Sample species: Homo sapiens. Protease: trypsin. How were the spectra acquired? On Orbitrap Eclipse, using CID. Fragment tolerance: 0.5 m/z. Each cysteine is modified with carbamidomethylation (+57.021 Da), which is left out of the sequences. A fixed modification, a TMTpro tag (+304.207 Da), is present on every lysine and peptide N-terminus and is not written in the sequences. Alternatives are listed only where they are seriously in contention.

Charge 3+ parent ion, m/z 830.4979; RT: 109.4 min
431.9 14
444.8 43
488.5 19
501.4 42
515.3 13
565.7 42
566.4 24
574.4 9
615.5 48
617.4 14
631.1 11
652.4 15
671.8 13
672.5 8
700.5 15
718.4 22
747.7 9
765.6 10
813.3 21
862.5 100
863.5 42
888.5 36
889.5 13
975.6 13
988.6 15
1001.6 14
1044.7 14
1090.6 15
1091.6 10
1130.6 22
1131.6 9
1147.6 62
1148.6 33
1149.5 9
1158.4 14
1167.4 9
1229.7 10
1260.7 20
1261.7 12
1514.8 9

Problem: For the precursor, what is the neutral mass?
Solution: Computed: 2488.472 Da. Method: (m/z − 1.00728) × 3.

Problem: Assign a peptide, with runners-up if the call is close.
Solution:
1. LAQTLGLEVLGDIPLHLNIR, very strong

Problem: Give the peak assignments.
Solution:
y7++: 431.9
b6++: 444.8
y8++: 488.5
b7++: 501.4
y4: 515.3
y10++: 574.4
b9++: 615.5
b3: 617.4
y11++: 631.1
y5: 652.4
b11++: 700.5
b4: 718.4
y7: 862.5
y7 isotope: 863.5
b6: 888.5
b6 isotope: 889.5
y8: 975.6
b7: 1001.6
b17++: 1044.7
y9: 1090.6
y9 isotope: 1091.6
b8: 1130.6
b8 isotope: 1131.6
y10: 1147.6
y10 isotope: 1148.6
b19++: 1158.4
b9: 1229.7
y11: 1260.7
y11 isotope: 1261.7
b12: 1514.8

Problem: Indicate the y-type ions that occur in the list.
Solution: y4, y5, y7, y8, y9, y10 and y11.

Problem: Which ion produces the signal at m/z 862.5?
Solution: That's y7 at m/z 862.5, in other words the last 7 residues (PLHLNIR), charge 1+.

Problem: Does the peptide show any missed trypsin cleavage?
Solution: None were missed.

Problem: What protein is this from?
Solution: Iron-sulfur cluster transfer protein NUBPL (NUBPL, Q8TB37), residues 262 to 281.